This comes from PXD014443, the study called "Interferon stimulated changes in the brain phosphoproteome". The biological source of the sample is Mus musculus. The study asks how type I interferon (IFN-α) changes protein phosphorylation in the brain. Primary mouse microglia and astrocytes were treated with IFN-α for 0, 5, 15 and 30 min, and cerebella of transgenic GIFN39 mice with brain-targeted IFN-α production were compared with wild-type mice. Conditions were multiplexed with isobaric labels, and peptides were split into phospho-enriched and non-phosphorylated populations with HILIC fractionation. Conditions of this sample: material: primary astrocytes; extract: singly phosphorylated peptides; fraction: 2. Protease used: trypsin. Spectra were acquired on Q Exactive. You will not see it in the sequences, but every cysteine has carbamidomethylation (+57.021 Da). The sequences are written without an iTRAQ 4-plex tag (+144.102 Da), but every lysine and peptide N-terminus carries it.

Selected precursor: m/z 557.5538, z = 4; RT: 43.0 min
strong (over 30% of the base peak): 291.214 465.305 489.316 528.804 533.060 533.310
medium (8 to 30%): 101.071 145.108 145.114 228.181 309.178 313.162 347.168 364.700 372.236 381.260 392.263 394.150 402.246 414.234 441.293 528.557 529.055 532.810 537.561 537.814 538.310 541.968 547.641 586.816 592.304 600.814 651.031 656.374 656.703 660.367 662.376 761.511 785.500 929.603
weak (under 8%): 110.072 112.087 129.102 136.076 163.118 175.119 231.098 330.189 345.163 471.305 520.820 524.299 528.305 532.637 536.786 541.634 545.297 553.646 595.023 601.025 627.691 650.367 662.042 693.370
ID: SDRRS(ph)VASSQPAKPTK, 0.95
Chemical formula: C82[13C]9H160N28[15N]3O31P
Mass error: +0.6 ppm
Bonds covered: 7 of 15
Precursor neutral mass: 2226.186 Da
Marked peaks: 291.214 [y1] | 392.263 [y2] | 489.316 [y3] | 761.511 [y4] | 381.260 [y4++] | 929.603 [y6] | 465.305 [y6++] | 347.168 [b2] | 330.189 [b4++] | 471.305 [y3-H2O] | 520.820 [y7-NH3++] | 364.700 [b5-H3PO4++] | 414.234 [b6-H3PO4++] | 536.786 [b9-H3PO4++] | 600.814 [b10-H3PO4++] | 533.060 [precursor-H3PO4++++] | 441.293 [PAK internal] | 101.071 [immonium Q] | 112.087 [immonium R-NH3] | 145.108 [tag ion] | 533.310 [precursor-H3PO4++++ iso1]